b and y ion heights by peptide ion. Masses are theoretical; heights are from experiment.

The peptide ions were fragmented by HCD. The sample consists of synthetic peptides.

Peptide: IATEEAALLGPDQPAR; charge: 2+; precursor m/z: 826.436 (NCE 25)
175.12 1 y1
286.18 2 b3
343.21 8 y3
415.22 1 b4
471.27 8 y4
544.26 2 b5
615.30 7 b6
683.35 30 y6
686.34 20 b7
740.37 100 y7
799.42 26 b8
853.45 39 y8
912.50 13 b9
966.54 19 y9
969.53 5 b10
1037.57 14 y10
1108.61 10 y11
1237.65 6 y12
1366.70 2 y13
1467.74 1 y14

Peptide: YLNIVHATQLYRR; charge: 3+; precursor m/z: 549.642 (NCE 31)
175.12 7 y1
277.15 9 b2
391.20 9 b3
454.26 3 y7 2+
504.28 2 b4
522.79 21 y8 2+
572.32 34 y9 2+
577.32 2 b10 2+
628.86 19 y10 2+
685.89 100 y11 2+
742.43 22 y12 2+

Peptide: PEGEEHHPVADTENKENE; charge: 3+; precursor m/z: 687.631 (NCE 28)
148.06 35 y1
227.10 50 b2
262.10 35 y2
391.15 11 y3
408.67 74 b7 2+
413.17 16 b4
457.19 27 b8 2+
506.73 61 b9 2+
519.24 21 y4
542.25 22 b10 2+
599.76 37 b11 2+
623.28 57 y11 2+
633.28 35 y5
650.28 27 b12 2+
679.27 90 b6
691.81 19 y12 2+
714.80 31 b13 2+
762.33 16 y6
771.83 33 b14 2+
816.33 100 b7
835.87 25 b15 2+
863.37 18 y7
900.40 29 b16 2+
917.90 63 y16 2+
982.42 31 y17 2+
1049.44 29 y9
1245.56 35 y11

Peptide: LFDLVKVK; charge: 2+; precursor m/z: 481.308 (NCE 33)
147.11 18 y1
246.18 17 y2
261.16 22 b2
351.23 3 y6 2+
374.28 37 y3
376.19 45 b3
424.77 10 y7 2+
473.34 25 y4
489.27 3 b4
586.43 28 y5
588.34 2 b5
701.46 100 y6
815.50 2 b7
848.52 40 y7

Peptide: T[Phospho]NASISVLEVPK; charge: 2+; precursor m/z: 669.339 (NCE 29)
147.11 5 y1
244.17 72 y2
296.06 4 b2
343.23 13 y3
367.10 5 b3
472.28 8 y4
585.36 16 y5
684.43 12 y6
771.46 73 y7
884.55 33 y8
971.58 100 y9
1042.61 17 y10
1156.66 8 y11

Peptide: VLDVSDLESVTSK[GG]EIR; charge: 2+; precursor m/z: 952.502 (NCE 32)
175.12 20 y1
213.16 27 b2
288.20 12 y2
328.19 100 b3
417.25 10 y3
427.26 12 b4
629.31 15 b6
659.38 5 y4
742.40 7 b7
746.42 28 y5
847.46 59 y6
946.53 27 y7
1033.56 100 y8
1162.61 80 y9
1275.69 30 y10
1390.72 35 y11
1477.75 68 y12
1691.84 9 y14

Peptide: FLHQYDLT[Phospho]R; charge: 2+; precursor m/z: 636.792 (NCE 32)
175.12 16 y1
261.16 9 b2
398.22 100 b3
506.72 8 y7 2+
526.28 25 b4
689.34 8 b5
747.31 8 y5
804.37 19 b6
917.45 5 b7
1012.42 6 y7

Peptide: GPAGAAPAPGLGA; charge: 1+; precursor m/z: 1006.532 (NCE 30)
155.08 5 b2
226.12 5 b3
283.14 3 b4
354.18 11 b5
414.23 100 y5
425.21 27 b6
485.27 5 y6
522.27 13 b7
582.32 53 y7
593.30 36 b8
653.36 10 y8
747.38 2 b10
860.46 7 b11
917.48 3 b12

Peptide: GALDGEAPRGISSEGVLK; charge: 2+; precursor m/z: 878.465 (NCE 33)
129.07 6 b2
147.11 60 y1
242.15 12 b3
260.20 94 y2
357.18 9 b4
359.27 7 y3
416.29 27 y4
543.24 7 b6
545.33 4 y5
562.79 1 b12 2+
571.83 2 y11 2+
607.35 21 y12 2+
614.28 9 b7
632.36 4 y6
670.83 4 b14 2+
671.87 2 y13 2+
699.34 18 b15 2+
700.38 100 y14 2+
719.39 8 y7
748.87 7 b16 2+
757.89 11 y15 2+
805.41 4 b17 2+
814.44 16 y16 2+
849.95 2 y17 2+
867.43 8 b9
889.50 6 y9
924.45 4 b10
1037.54 12 b11
1124.57 7 b12
1142.65 22 y11
1211.60 7 b13
1213.69 10 y12
1340.64 21 b14
1397.67 48 b15
1399.75 8 y14
1496.73 53 b16
1514.78 9 y15
1609.82 19 b17
1627.86 2 y16

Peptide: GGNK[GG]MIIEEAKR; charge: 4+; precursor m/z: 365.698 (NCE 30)
115.05 20 b2
175.12 22 y1
187.63 7 y3 2+
229.09 10 b3
236.12 5 b4 2+
303.21 7 y2
316.67 6 y5 2+
373.21 40 y6 2+
374.25 19 y3
429.76 13 y7 2+
468.25 2 y11 3+
471.23 16 b4
495.28 7 y8 2+
503.29 51 y4
602.27 9 b5
632.34 100 y5
745.42 46 y6
858.50 5 y7

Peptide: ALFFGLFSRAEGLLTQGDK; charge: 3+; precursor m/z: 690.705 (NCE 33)
147.11 7 y1
185.13 33 b2
262.14 5 y2
319.16 15 y3
332.20 17 b3
447.22 9 y4
536.29 2 b5
548.27 18 y5
594.32 2 y11 2+
637.84 7 y12 2+
661.35 10 y6
711.37 28 y13 2+
767.91 13 y14 2+
774.44 2 y7
796.44 100 b7
831.46 10 y8
869.96 80 y16 2+
943.49 61 y17 2+
960.50 2 y9
1000.04 2 y18 2+
1031.54 4 y10
1274.67 2 y12
1421.74 2 y13

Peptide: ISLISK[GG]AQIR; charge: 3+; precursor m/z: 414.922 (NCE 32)
175.12 20 y1
201.12 46 b2
288.20 17 y2
314.21 7 b3
365.22 7 y5 2+
408.74 16 y6 2+
416.26 25 y3
465.28 8 y7 2+
487.30 71 y4
521.82 1 y8 2+
565.34 2 y9 2+
729.44 21 y5
816.47 100 y6
929.55 29 y7